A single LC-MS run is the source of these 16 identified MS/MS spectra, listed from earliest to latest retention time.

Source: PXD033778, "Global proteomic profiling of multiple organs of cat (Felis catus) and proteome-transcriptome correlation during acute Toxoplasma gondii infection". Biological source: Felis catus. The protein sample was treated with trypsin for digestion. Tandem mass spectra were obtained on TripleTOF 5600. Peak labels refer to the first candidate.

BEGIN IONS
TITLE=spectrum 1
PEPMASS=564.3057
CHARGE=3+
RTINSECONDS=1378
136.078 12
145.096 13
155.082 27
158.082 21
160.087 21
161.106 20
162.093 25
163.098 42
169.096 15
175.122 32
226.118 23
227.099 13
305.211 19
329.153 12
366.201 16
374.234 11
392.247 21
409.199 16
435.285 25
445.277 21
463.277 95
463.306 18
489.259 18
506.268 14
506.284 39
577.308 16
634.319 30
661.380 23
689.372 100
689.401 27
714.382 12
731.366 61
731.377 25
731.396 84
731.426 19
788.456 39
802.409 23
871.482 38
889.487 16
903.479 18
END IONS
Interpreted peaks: y1 +R (175.122); y4 +PAY (506.268); y5 +A (577.308); y6 +G (634.319); y7 +P (731.377); y7(2+) (366.201); y8 +A (802.409); y9 +T (903.479); b1 +(itraq8)-S (392.247); b2 +A (463.277); b4 +PE (689.372); b5 +V (788.456); b6 +T (889.487); b2-H2O (445.277); b6-H2O (871.482); a2 (435.285); a4 (661.380); int. PG (155.082); int. AP (169.096); int. APG (226.118); int. PE (227.099); imm. Y (136.078); cleaved tag (305.211)
First choice: (itraq8)-SAPEVTAPGAPAYR
ID confidence: confident
Molecular formula: C68[13C]7H119N20[15N]O23

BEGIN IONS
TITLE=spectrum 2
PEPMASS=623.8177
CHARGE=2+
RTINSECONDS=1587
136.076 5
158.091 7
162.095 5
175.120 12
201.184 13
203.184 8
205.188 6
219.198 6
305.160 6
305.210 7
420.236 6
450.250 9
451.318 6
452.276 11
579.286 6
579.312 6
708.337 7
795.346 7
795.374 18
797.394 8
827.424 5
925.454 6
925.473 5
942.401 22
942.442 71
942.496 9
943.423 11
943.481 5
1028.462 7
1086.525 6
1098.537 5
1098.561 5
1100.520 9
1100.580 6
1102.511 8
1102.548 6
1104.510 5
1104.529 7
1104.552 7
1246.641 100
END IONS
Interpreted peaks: y1 +R (175.120); y3 +QF (450.250); y4 +E (579.286); y5 +E (708.337); y6 +S (795.374); b1 +(itraq8)-F (452.276); b4 +SEE (797.394); b5 +Q (925.454); y1-NH3 (158.091); y2-NH3 (305.160); precursor (1246.641); cleaved tag (305.210)
First choice: (itraq8)-FSEEQFR
ID confidence: confident
Molecular formula: C49[13C]7H83N14[15N]O17

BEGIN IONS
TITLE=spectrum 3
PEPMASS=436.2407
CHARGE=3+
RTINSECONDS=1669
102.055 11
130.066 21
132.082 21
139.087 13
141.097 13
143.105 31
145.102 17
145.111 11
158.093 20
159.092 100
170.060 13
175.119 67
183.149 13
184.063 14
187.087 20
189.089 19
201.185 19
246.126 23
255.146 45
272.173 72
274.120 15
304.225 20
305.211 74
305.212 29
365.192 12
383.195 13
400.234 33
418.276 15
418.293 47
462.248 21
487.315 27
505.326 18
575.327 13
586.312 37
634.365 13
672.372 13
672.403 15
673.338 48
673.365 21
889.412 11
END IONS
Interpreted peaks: y1 +R (175.119); y2 +P (272.173); y3 +Q (400.234); y4 +W (586.312); y5 +S (673.338); y7 +SE (889.412); b1 +(itraq8)-L (418.293); b2 +S (505.326); b3 +E (634.365); y1-NH3 (158.093); y2-NH3 (255.146); b2-H2O (487.315); int. SW (274.120); imm. E (102.055); imm. W (159.092); cleaved tag (305.211)
First choice: (itraq8)-LSESWQPR
ID confidence: confident
Molecular formula: C51[13C]7H91N16[15N]O17

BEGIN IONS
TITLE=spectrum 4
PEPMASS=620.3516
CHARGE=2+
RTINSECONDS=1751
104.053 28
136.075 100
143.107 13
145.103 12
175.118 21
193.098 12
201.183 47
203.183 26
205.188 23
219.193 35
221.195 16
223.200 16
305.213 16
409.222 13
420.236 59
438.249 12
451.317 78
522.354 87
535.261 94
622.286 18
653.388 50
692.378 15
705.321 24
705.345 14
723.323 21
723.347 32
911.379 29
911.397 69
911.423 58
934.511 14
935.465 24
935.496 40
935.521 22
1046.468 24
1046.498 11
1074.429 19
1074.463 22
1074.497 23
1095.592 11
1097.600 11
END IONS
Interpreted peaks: y1 +R (175.118); y3 +AY (409.222); imm. Y (136.075); cleaved tag (305.213)
First choice: (itraq8)-GINLEAYR
ID confidence: probable
Molecular formula: C48[13C]7H90N15[15N]O16

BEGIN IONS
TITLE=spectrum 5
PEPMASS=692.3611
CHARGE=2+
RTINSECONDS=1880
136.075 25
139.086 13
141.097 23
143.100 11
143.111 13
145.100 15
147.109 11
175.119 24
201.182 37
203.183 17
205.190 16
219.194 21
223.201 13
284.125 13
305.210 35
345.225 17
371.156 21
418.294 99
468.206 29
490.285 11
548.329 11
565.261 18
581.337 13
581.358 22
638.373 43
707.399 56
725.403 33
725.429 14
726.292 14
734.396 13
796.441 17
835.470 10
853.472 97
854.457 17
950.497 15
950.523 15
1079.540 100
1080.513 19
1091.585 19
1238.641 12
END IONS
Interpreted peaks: y1 +R (175.119); y3 +GL (345.225); b2 +(itraq8)-GQ (490.285); cleaved tag (305.210)
First choice: (itraq8)-GQLC(cam)FEGLR
ID confidence: probable
Molecular formula: C53[13C]7H98N17[15N]O17S

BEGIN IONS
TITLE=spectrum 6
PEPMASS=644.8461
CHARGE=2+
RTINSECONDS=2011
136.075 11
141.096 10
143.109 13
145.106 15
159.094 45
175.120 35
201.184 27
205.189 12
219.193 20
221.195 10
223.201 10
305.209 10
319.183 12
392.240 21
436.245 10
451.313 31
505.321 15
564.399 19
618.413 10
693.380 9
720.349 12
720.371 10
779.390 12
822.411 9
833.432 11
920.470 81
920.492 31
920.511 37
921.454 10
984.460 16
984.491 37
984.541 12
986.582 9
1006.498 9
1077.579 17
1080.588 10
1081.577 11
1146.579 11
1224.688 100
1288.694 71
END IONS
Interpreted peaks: y1 +R (175.120); b1 +(itraq8)-S (392.240); b2 +I (505.321); b3 +I (618.413); y6-CH4SO (720.371); precursor (1288.694)
First choice: (itraq8)-SIISM(ox)FDR
ID confidence: probable
Molecular formula: C49[13C]7H93N14[15N]O17S

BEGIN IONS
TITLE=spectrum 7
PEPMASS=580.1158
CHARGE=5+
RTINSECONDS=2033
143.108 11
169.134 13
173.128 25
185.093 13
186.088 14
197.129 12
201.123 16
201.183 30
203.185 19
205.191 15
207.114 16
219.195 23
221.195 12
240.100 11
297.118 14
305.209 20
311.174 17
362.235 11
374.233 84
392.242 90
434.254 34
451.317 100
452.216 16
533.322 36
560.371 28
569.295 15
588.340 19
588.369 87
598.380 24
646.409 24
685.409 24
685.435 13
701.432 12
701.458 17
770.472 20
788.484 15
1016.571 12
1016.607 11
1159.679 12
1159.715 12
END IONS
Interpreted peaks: y1 +K(itraq8) (451.317); y2 +F (598.380); y3 +S (685.409); b1 +(itraq8)-S (392.242); b3 +PV (588.369); b4 +I (701.458); b5 +S (788.484); b7 +ID (1016.607); b5-H2O (770.472); a3 (560.371); int. PV-CO (169.134); int. IS-CO (173.128); int. PS (185.093); int. QG (186.088); int. PV (197.129); int. IS (201.123); int. PPSSTV (569.295)
First choice: (itraq8)-SPVISIDPPSSTVQQGQDASFK(itraq8)
ID confidence: probable
Molecular formula: C113[13C]14H206N32[15N]2O42

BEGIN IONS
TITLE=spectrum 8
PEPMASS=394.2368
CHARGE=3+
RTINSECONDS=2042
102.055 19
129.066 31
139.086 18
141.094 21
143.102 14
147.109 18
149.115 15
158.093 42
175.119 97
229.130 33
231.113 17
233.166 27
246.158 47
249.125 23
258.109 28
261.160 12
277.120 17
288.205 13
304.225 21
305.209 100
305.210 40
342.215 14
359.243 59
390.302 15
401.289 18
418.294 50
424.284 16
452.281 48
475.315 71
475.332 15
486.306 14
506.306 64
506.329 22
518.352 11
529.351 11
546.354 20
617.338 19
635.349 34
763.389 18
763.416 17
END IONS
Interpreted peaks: y1 +R (175.119); y2 +A (246.158); y3 +L (359.243); y4 +F (506.306); y5 +E (635.349); y7 +GA (763.416); b1 +(itraq8)-I (418.294); b2 +G (475.315); b3 +A (546.354); y1-NH3 (158.093); y2-NH3 (229.130); y3-NH3 (342.215); y5-H2O (617.338); a1 (390.302); a3 (518.352); int. GA (129.066); int. FL-CO (233.166); int. GAE (258.109); int. FL (261.160); int. EF (277.120); imm. E (102.055); cleaved tag (305.210)
First choice: (itraq8)-IGAEFLAR
ID confidence: confident
Molecular formula: C47[13C]7H89N14[15N]O14

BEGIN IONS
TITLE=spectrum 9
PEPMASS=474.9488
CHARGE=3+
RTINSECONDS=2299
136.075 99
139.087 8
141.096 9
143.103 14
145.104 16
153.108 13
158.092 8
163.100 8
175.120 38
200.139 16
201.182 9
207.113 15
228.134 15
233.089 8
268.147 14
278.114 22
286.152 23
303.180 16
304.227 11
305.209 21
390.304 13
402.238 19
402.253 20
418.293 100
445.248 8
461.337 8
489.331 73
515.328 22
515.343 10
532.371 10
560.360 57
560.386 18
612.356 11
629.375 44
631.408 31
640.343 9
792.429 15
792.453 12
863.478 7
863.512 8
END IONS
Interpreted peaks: y1 +R (175.120); y2 +Q (303.180); y3 +V (402.253); y4 +L (515.328); y5 +N (629.375); y6 +Y (792.429); y7 +A (863.478); b1 +(itraq8)-L (418.293); b2 +A (489.331); b3 +A (560.360); b4 +A (631.408); y1-NH3 (158.092); y2-NH3 (286.152); y5-NH3 (612.356); a1 (390.304); a2 (461.337); a3 (532.371); int. NL-CO (200.139); int. NL (228.134); int. YN (278.114); imm. Y (136.075)
First choice: (itraq8)-LAAAYNLVQR
ID confidence: confident
Molecular formula: C57[13C]7H107N18[15N]O17

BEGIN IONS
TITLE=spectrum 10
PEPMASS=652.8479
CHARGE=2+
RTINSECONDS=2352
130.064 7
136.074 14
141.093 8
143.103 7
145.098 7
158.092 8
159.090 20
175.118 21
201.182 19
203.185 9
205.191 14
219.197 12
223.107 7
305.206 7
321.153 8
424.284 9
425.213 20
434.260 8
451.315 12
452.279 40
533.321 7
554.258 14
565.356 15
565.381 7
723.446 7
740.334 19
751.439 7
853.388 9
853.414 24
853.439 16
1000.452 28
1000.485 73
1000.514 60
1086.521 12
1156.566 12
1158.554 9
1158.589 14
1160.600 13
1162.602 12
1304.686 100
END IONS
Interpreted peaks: y1 +R (175.118); y3 +SY (425.213); y4 +E (554.258); y5 +W (740.334); y6 +L (853.414); b1 +(itraq8)-F (452.279); b2 +L (565.356); b3 +W (751.439); y1-NH3 (158.092); y2-NH3 (321.153); a1 (424.284); a3 (723.446); precursor (1304.686); imm. Y (136.074); imm. W (159.090)
First choice: (itraq8)-FLWESYR
ID confidence: confident
Molecular formula: C56[13C]7H89N14[15N]O15

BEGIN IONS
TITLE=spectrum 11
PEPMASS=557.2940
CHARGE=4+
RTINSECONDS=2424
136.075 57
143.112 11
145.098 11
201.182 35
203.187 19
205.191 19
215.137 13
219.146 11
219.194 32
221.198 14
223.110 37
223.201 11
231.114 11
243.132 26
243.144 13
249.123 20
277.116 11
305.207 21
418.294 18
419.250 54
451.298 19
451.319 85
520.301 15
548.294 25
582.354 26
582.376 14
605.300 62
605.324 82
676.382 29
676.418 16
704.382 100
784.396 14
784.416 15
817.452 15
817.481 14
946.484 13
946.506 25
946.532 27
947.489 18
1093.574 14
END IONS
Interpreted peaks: y1 +K(itraq8) (451.319); y2 +M (582.354); y4 +SD (784.416); y5 +Y (947.489); b1 +(itraq8)-N (419.250); b2 +E (548.294); b3 +G (605.324); b4 +V (704.382); b5 +I (817.481); b6 +E (946.506); b7 +F (1093.574); a2 (520.301); int. IE-CO (215.137); int. IE (243.132); int. EF-CO (249.123); int. EF (277.116); imm. Y (136.075)
First choice: (itraq8)-NEGVIEFVSYSDMK(itraq8)
ID confidence: confident
Molecular formula: C85[13C]14H156N22[15N]2O31S

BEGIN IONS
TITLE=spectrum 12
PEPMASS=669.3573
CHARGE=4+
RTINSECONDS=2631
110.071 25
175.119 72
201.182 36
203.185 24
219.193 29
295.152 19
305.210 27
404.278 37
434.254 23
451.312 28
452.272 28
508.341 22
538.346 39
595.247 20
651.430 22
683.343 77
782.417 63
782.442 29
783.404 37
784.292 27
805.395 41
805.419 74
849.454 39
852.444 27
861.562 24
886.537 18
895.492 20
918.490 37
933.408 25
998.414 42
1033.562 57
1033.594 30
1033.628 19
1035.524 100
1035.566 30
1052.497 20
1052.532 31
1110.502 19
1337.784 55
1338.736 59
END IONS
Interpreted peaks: y1 +K(itraq8) (451.312); y2 +G (508.341); b1 +(itraq8)-V (404.278); b5 (852.444); b7 +AE (1052.532); y6-H2O(2+) (452.272); cleaved tag (305.210)
First choice: (itraq8)-VTTMDAELEFAIQPNTTGK(itraq8)
ID confidence: probable
Molecular formula: C103[13C]14H192N28[15N]2O38S

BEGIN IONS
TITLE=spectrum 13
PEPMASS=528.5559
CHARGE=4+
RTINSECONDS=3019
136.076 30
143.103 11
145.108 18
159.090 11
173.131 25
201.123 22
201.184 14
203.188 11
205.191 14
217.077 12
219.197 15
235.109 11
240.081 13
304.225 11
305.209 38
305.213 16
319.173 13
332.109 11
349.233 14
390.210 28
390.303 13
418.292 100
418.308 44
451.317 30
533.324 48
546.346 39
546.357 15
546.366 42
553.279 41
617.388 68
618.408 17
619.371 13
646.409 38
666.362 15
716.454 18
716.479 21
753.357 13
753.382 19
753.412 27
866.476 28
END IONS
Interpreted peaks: y1 +K(itraq8) (451.317); b1 +(itraq8)-L (418.292); b2 +D (533.324); b3 +I (646.409); a1 (390.303); a3 (618.408); int. SED (332.109); cleaved tag (305.213)
First choice: (itraq8)-LDIISEDISELQK(itraq8)
ID confidence: probable
Molecular formula: C79[13C]14H159N21[15N]2O31

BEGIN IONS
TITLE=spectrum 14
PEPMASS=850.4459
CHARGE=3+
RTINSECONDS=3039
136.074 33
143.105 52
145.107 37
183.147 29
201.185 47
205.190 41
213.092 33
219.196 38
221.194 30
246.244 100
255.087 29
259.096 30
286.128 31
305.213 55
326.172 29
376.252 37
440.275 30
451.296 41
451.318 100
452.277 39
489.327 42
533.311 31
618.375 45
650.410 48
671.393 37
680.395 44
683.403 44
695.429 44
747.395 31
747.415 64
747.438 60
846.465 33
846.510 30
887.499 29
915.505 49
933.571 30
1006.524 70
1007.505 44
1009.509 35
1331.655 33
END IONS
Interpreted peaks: y1 +K(itraq8) (451.318); y3 +MT (683.403); y5 +GF (887.499); b1 +(itraq8)-A (376.252); b2 +L (489.327); b3 +E (618.375); b4 +E (747.415); b6 +VC(cam) (1006.524); cleaved tag (305.213)
First choice: (itraq8)-ALEEVC(cam)IETIEAGFMTK(itraq8)
ID confidence: confident
Molecular formula: C98[13C]14H185N25[15N]2O35S2

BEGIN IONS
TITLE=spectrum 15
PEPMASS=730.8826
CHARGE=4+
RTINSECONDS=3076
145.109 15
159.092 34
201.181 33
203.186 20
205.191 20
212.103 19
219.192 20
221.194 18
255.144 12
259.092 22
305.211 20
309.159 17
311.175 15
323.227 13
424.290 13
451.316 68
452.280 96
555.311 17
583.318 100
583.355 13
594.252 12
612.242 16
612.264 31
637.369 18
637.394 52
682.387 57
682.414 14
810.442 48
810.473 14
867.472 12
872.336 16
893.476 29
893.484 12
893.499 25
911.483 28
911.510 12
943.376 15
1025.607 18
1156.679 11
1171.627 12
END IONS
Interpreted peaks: y1 +K(itraq8) (451.316); y2 +W (637.394); b1 +(itraq8)-F (452.280); b2 +M (583.318); b3 +V (682.387); b4 +Q (810.442); b5 +T (911.483); b7 +IF (1171.627); b5-H2O (893.484); a1 (424.290); int. PN (212.103); imm. W (159.092); cleaved tag (305.211)
First choice: (itraq8)-FMVQTIFAPPNTSDMEAVWK(itraq8)
ID confidence: probable
Molecular formula: C120[13C]14H206N30[15N]2O36S2

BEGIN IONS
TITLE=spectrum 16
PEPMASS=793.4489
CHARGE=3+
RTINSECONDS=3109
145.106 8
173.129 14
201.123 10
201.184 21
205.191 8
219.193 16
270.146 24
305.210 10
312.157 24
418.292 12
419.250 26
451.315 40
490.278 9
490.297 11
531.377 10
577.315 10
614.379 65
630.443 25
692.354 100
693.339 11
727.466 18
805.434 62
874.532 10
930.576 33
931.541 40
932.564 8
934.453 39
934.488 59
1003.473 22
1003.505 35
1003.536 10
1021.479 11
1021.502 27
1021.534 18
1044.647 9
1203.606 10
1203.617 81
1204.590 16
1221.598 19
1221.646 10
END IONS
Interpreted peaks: y1 +K(itraq8) (451.315); y2 +Y (614.379); y3 +I (727.466); y4 +F (874.532); y5 +G (931.541); y6 +L (1044.647); b1 +(itraq8)-N (419.250); b2 +A (490.297); b3 +S (577.315); b4 +D (692.354); b5 +I (805.434); b6 +E (934.488); b7 +S (1021.502); b9 +LS (1221.646); b7-H2O (1003.505); b9-H2O (1203.617); b9-NH3 (1204.590); int. SL-CO (173.129); int. SL (201.123); cleaved tag (305.210)
First choice: (itraq8)-NASDIESLSILGFIYK(itraq8)
ID confidence: confident
Molecular formula: C95[13C]14H176N24[15N]2O32